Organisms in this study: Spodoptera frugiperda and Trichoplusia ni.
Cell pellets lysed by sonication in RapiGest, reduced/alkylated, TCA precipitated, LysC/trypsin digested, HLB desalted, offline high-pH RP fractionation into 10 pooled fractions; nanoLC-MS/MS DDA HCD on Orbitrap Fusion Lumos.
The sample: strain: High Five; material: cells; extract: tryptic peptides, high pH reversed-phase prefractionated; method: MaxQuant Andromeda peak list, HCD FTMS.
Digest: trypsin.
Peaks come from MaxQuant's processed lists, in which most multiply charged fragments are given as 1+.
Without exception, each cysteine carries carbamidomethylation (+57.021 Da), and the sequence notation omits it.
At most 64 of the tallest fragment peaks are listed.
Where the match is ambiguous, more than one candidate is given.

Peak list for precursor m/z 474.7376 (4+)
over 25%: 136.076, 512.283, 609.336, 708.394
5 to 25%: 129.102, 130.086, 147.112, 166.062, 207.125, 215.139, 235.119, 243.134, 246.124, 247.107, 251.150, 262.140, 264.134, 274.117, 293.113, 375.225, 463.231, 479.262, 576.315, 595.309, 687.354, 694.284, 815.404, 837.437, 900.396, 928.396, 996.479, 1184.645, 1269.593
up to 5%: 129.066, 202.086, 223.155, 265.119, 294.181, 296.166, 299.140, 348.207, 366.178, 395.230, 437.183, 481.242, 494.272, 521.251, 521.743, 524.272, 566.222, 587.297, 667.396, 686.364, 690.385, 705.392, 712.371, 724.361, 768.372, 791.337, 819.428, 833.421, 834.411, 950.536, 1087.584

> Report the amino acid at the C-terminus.
The residue is lysine (K).

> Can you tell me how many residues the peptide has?
It contains 15 residues.

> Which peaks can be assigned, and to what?
m/z 147.112: y1
m/z 262.140: y2
m/z 375.225: y3
m/z 512.283: y4
m/z 609.336: y5
m/z 724.361: y6
m/z 837.437: y7
m/z 950.536: y8
m/z 1087.584: y9
m/z 1184.645: y10
m/z 129.102: y1-H2O
m/z 130.086: y1-NH3
m/z 494.272: y4-H2O
m/z 296.166: y5-H2O++
m/z 819.428: y7-H2O
m/z 712.371: y12-H2O++
m/z 274.117: b2-H2O
m/z 437.183: b3-H2O
m/z 566.222: b4-H2O
m/z 694.284: b5-H2O
m/z 791.337: b6-H2O
m/z 928.396: b7-H2O
m/z 521.251: b8-H2O++
m/z 521.743: b8-NH3++
m/z 1269.593: b10-H2O
m/z 264.134: a2
m/z 207.125: internal PH-CO
m/z 223.155: internal HL-CO
m/z 235.119: internal PH
m/z 251.150: internal HL
m/z 265.119: internal YE-CO
m/z 293.113: internal YE
m/z 366.178: internal HLD
m/z 463.231: internal LDPH
m/z 479.262: internal HLLD
m/z 576.315: internal PHLLD
m/z 136.076: immonium Y

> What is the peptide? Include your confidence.
QYYEQPHLLDPHLDK
Match probability: 99%

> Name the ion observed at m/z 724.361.
The peak at m/z 724.361 is y6: the last 6 residues (DPHLDK), charge 1+.

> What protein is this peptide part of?
Tubulin-specific chaperone D (LOC118268415, A0A9R0F6J7, Spodoptera frugiperda), residues 61 to 75 (other genes whose proteins hold it: 2).

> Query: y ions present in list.
y1, y2, y3, y4, y5, y6, y7, y8, y9 and y10.